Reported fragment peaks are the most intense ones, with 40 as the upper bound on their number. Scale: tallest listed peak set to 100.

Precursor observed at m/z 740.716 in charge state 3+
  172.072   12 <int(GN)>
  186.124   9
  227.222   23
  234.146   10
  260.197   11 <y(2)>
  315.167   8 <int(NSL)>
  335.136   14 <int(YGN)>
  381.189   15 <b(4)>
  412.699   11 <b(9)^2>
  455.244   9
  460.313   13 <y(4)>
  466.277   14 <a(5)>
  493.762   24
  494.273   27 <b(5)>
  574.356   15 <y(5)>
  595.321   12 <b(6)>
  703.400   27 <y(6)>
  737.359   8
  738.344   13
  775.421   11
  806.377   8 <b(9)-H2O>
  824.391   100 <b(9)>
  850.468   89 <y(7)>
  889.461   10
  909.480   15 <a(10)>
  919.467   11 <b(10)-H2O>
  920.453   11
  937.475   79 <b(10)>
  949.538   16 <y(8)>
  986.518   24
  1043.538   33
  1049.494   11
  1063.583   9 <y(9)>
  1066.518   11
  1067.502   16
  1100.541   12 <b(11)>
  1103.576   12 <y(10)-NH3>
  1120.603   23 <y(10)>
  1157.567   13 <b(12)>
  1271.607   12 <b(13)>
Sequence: VGSHITGGDIYGNVFENSLIK (99%)
Molecular formula: C99H154N26O32
Monoisotopic mass: 2219.1222 Da
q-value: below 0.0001
From protein: H(+)-transporting two-sector ATPase (atp6v1ab, E7FCD8)
Position in protein: 143-163
Organism: Danio rerio
Measured neutral mass: 2219.126 Da

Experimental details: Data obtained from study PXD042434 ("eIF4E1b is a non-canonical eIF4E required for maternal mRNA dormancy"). The sample is from Danio rerio. Digestion: trypsin. Peptide fragmentation: HCD.